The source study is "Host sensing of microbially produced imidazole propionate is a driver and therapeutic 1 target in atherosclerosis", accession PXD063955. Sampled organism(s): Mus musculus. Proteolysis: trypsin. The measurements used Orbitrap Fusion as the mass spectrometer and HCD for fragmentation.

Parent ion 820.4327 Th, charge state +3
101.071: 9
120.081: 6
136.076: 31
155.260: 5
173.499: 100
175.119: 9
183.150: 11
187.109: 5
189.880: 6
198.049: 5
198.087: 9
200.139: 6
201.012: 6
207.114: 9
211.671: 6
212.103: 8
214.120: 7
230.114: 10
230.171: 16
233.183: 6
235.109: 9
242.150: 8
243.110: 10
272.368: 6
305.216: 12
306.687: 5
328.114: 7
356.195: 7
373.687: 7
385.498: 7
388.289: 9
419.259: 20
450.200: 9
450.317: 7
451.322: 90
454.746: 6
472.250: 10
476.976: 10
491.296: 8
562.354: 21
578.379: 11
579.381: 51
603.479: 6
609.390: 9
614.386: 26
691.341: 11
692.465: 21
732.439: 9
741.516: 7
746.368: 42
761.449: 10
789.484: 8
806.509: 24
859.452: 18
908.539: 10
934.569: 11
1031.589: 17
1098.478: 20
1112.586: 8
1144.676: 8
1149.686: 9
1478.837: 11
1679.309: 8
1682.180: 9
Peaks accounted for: 451.322 y1; 579.381 y2; 136.076 imm(Y); 806.509 y4; 562.354 y2-NH3; 692.465 y3; 1098.478 b10; 305.216 intact tag; 691.341 b7; 934.569 y5; 230.114 int. GTA; 207.114 a2; 235.109 b2; 450.200 b5; 101.071 imm(Q); 212.103 int. GTA-H2O; 789.484 y4-NH3; 356.195 int. QNL
Interpretation: YAGSALQYEDVGTAVQNLQK[TMTpro], probability 0.90
Chemical formula: C102[13C]7H172N26[15N]2O36 | Cleavages seen: 9 of 19 | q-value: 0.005 | From protein: Vacuolar protein sorting-associated protein VTA1 homolog (Vta1, Q9CR26) | Protein positions: 280-299 | Precursor neutral mass: 2458.276 Da | Order taken from the database: Y1-A2, G3-A5, L6-Q7, Y8-D10, V11-V15